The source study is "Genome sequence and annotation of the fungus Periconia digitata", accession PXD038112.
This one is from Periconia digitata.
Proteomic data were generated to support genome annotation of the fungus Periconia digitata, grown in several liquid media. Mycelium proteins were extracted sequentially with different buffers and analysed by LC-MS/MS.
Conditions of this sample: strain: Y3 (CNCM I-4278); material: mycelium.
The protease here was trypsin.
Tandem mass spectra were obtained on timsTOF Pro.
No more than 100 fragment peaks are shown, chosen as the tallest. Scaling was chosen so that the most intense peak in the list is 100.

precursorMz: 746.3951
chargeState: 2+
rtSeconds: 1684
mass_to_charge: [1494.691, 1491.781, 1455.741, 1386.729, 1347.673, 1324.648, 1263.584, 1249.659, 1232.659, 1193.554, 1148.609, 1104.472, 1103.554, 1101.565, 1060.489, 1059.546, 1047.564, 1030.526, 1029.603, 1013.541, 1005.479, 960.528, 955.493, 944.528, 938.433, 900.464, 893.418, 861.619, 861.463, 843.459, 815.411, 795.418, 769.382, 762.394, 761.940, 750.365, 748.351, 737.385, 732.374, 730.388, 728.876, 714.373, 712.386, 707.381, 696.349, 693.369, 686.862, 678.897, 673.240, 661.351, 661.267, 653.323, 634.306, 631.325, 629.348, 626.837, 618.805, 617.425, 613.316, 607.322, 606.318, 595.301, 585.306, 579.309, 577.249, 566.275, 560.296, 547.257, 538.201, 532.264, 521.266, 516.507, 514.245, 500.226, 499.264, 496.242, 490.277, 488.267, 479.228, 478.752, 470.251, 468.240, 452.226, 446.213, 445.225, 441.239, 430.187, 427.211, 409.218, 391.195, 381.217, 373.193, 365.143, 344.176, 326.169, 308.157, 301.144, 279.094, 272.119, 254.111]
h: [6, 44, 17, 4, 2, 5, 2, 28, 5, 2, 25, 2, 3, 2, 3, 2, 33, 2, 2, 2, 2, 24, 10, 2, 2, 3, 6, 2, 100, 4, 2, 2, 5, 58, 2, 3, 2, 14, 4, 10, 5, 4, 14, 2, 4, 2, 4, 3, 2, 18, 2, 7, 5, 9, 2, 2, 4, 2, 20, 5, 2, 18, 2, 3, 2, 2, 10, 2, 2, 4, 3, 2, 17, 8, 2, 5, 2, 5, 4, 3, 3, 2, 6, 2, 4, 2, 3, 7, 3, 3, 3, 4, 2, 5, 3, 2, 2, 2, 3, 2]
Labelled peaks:
560.296 → y5
661.351 → y6
762.394 → y7
861.463 → y8
960.528 → y9
1047.564 → y10
1148.609 → y11
1249.659 → y12
344.176 → b3
445.225 → b4
532.264 → b5
631.325 → b6
730.388 → b7
430.187 → y4-17
373.193 → y7-17^2+
843.459 → y8-18
1030.526 → y10-17
326.169 → b3-18
427.211 → b4-18
514.245 → b5-18
613.316 → b6-18
712.386 → b7-18
737.385 → p-18^2+
1491.781 → p
Peptide call: EITTSVVTTIDNAK (prob. 99%)
Modifications: none
Calculated mass: 1490.7828 Da
Intensity explained: 64%
Cleavages seen: 8 of 13
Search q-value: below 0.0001
From protein: DUF6987 domain-containing protein (PDIGIT_LOCUS2175, A0A9W4U4K5)
Position in protein: 1548-1561
Species: Periconia digitata
Observed mass: 1490.776 Da